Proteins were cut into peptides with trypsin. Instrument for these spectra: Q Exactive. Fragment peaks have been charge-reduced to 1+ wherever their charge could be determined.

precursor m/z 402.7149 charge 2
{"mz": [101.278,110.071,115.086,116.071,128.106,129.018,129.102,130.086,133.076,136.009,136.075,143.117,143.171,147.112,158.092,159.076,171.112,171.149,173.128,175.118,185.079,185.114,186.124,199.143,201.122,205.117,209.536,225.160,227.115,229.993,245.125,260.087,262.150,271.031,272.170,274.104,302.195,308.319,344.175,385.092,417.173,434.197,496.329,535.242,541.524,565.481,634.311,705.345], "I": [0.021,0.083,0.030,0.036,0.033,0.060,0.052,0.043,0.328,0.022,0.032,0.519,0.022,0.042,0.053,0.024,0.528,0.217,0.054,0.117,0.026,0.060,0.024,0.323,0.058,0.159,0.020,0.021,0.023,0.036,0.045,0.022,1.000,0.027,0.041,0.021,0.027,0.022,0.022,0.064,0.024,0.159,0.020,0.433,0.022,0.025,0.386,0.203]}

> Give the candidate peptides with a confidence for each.
VAVTGDSR (confidence 0.99)

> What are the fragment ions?
y1 (175.118), y2 (262.150), y4 (434.197), y5 (535.242), y6 (634.311), y7 (705.345), b2 (171.112), y1-NH3 (158.092), y2-NH3 (245.125), y4-NH3 (417.173), y7-H2O^2+ (344.175), a2 (143.117), TG internal (159.076), VT-CO internal (173.128), VT internal (201.122), GDS internal (260.087)

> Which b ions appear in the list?
b2.

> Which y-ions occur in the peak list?
y1, y2, y4, y5, y6 and y7.

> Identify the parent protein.
Type 2C protein phosphatase (DASC09_046990, A0AAV5QRJ8, Saccharomycopsis crataegensis), residues 271 to 278.

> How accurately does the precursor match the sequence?
m/z (calc) = 402.7141; error = +1.9 ppm.